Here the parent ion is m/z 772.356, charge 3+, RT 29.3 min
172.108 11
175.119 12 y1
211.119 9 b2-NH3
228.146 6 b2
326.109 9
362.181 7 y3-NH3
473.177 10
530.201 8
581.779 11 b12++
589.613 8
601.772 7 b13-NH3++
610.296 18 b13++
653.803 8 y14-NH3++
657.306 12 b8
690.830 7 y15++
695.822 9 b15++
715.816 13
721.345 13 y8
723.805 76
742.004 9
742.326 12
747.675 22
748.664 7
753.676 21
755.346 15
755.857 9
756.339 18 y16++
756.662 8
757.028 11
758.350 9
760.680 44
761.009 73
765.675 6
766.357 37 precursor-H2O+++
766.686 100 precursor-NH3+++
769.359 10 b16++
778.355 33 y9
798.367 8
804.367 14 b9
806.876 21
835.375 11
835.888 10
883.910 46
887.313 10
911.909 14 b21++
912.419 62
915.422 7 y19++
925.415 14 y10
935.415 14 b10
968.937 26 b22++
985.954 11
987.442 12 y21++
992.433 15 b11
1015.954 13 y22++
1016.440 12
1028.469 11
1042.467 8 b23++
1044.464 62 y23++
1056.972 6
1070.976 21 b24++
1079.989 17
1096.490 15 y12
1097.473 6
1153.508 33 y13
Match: GR(me)GGGSGNFMGR(me)GGNFGGGGGNFGR
Certainty: 90%
Other possibilities: nothing close
Modified residues: methylation on R2 and methylation on R12 | Elemental formula: C95H143N37O30S | Monoisotopic mass: 2314.0522 Da | Matched intensity: 49% | Backbone bonds with an ion: 17 of 24 | Species: Homo sapiens | Stretches of unproven order: G1-R2, G5-S6, G7-N8, G14-N15

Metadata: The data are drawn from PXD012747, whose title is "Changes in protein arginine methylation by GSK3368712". Source species: Homo sapiens. Protein digestion was performed with trypsin. For these spectra the fragmentation method was HCD.